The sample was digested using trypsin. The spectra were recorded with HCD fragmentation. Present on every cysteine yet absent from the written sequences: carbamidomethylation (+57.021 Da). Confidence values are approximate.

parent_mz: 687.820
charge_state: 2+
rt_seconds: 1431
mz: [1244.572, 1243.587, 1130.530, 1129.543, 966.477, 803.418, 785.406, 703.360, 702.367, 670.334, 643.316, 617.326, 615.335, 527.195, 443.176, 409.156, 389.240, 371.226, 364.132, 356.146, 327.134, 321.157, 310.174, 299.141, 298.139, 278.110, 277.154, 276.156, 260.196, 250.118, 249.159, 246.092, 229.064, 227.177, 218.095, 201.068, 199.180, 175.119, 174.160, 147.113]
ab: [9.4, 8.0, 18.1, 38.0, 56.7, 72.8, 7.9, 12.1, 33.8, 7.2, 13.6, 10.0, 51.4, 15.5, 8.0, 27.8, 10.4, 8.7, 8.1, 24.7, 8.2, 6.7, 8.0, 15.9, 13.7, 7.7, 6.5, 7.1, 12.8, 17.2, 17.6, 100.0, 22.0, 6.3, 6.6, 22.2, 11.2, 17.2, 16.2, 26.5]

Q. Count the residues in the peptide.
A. Residues: 11.

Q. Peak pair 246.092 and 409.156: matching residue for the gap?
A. The peaks are 163.064 apart, matching tyrosine (Y) with residue mass 163.063.

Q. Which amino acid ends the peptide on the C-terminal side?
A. That is lysine (K).

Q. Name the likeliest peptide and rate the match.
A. MNYYTSPEEIK (prob. 99%)

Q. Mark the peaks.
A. 246.092 b2, 803.418 y7, 966.477 y8, 615.335 y5, 1129.543 y9, 702.367 y6, 409.156 b3, 147.113 y1, 356.146 internal PEE, 229.064 b2-NH3, 299.141 internal YY-CO, 260.196 y2, 389.240 y3, 371.226 y3-H2O, 327.134 internal YY, 1243.587 y10, 443.176 internal SPEE, 785.406 y7-H2O, 218.095 a2

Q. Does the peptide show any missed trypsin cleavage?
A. Missed cleavages: none.